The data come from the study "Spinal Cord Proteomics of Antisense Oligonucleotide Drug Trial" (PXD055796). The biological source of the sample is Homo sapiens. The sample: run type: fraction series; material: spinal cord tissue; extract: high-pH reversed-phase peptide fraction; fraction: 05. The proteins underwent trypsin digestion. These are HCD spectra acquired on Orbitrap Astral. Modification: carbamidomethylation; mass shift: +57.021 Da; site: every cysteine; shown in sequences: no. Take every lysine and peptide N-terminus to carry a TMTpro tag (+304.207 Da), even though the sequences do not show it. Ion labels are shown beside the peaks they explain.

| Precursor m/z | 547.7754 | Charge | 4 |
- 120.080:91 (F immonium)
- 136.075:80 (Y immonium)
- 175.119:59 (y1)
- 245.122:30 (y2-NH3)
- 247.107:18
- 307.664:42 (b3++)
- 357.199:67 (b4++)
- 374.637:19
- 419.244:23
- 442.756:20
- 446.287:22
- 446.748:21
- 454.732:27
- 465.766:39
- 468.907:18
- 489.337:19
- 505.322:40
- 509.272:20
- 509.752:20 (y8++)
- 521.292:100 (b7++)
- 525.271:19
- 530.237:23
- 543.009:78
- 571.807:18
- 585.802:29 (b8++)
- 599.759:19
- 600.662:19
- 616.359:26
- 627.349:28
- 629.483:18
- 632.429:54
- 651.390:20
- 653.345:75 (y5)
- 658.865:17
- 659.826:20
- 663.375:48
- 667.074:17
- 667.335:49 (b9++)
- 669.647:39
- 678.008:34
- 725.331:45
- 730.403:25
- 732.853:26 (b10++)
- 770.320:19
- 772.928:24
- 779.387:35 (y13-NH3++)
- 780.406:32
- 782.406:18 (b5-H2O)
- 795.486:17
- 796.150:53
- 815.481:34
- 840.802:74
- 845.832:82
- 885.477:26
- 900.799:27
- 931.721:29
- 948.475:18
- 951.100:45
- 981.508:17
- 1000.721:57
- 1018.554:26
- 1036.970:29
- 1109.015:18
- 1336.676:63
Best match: DGHVSLQEYMAFMISR [near certain]
PTMs: only the fixed ones
Molecular formula: C90[13C]7H151N23[15N]2O28S2
Mass error: -2.4 ppm
Explained intensity: 32%
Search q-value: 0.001
From protein: Spectrin alpha chain, non-erythrocytic 1 (SPTAN1, Q13813)
Residues: 2383-2398
Neutral mass: 2187.072 Da